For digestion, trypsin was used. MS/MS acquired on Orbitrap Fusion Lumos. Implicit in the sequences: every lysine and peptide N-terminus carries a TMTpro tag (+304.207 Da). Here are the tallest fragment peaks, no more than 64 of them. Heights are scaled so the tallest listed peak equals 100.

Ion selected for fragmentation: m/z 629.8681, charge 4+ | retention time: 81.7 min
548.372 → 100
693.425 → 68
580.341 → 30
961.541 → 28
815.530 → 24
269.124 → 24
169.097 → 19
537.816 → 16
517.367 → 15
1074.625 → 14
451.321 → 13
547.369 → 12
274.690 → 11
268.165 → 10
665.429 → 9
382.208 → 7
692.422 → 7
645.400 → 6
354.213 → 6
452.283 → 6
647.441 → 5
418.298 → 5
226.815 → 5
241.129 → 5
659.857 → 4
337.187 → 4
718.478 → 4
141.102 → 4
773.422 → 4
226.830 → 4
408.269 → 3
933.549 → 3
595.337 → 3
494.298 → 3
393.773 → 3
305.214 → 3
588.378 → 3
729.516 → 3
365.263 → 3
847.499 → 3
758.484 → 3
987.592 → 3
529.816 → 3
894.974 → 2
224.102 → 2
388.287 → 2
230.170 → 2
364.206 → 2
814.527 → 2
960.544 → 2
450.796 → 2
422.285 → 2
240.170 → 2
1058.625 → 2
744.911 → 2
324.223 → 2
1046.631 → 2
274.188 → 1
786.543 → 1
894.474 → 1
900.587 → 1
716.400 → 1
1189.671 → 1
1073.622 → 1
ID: IVIVGGGAGGLEMATQLGHK
Assignment confidence: highly likely, 90%
Elemental formula: C99[13C]14H192N26[15N]4O31S; Monoisotopic mass: 2515.4442 Da; Precursor mass error: -0.3 ppm; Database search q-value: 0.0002; Order not shown by the fragments: I3-V4, T15-Q16
Peak identities:
tag ion: 305.214
b1: 418.298
y1: 451.321
y6^2: 494.298
b2: 517.367
y7^2: 529.816
y2: 588.378
y8^2: 595.337
y3: 645.400
y9^2: 659.857
y10^2: 716.400
b4: 729.516
y11^2: 744.911
y4: 758.484
y12^2: 773.422
b5: 786.543
y16^2: 894.474
y16^2+i: 894.974
b7: 900.587
y6: 987.592
y7: 1058.625
y8: 1189.671
Probably co-isolated: FQIPGNIPAVPK/3 at m/z 630.39, with y2 548.372, b2 580.341, y3 647.441, b3 693.425, y4 718.478, y5 815.530, b5 847.499, b6 961.541, b7 1074.625